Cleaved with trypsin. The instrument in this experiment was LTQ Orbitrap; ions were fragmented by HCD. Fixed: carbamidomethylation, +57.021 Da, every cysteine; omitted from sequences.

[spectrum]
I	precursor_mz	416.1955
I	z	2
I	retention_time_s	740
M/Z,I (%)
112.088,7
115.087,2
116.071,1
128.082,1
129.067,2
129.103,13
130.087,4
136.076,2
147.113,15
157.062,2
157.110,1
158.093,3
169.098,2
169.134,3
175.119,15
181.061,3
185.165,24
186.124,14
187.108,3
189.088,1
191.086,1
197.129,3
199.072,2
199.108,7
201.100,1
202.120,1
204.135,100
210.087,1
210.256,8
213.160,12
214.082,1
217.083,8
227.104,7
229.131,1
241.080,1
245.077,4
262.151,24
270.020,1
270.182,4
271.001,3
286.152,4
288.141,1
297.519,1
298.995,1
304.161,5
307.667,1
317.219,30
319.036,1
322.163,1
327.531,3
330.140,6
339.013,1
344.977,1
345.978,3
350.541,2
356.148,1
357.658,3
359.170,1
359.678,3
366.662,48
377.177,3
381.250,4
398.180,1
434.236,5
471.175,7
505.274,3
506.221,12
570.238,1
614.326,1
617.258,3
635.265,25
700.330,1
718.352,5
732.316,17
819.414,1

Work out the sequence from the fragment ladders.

For precursor m/z 416.1955 and charge 2+: neutral mass 830.376 Da.

y series, read from the C-terminus, starting from water plus a proton (19.018):
y1 175.119: +156.101 = R
y2 262.151: +87.032 = S
y3 377.177: +115.026 = D
y4 506.221: +129.044 = E
y5 635.265: +129.044 = E
y6 732.316: +97.051 = P
From the final y ion to the full peptide (MH+): 99.07 = V

b fragments, read from the N-terminus, starting with one proton (1.007):
b2 197.129: +196.122 = a gap (could be P + V, in either order)
b? 570.238: +373.109 = an unassigned stretch
Delta (MH+ - H2O - last b): 243.14 = a gap (could be D + K, or R + S, in either order)

The match is VPEEDSR (calculated mass 830.377 Da).

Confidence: 0.99
Fragment assignments: 175.119 (y1), 262.151 (y2), 377.177 (y3), 506.221 (y4), 635.265 (y5), 732.316 (y6), 366.662 (y6(2+)), 197.129 (b2), 570.238 (b5), 157.110 (y1-H2O), 158.093 (y1-NH3), 359.170 (y3-H2O), 617.258 (y5-H2O), 357.658 (y6-H2O(2+)), 169.134 (a2), 356.148 (PEE internal), 471.175 (PEED internal), 112.088 (imm. R-NH3)